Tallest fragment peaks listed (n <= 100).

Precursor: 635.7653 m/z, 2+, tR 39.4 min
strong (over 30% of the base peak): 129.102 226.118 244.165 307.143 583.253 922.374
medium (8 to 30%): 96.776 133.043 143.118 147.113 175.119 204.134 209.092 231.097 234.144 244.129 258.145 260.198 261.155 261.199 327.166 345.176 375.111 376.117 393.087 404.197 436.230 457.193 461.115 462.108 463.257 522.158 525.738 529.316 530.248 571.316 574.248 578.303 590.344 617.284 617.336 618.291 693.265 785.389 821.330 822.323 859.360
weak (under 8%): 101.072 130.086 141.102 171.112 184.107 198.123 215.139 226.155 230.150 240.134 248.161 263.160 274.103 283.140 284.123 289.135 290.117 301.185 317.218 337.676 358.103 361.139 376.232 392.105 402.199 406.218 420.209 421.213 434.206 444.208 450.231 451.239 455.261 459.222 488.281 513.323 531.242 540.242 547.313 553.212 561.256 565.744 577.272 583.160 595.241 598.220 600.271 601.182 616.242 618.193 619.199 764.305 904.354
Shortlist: unknown

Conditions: The sample: organism: Synechococcus; treatment: cyanophage infection. The digestion used trypsin. Instrument: Q Exactive, HCD.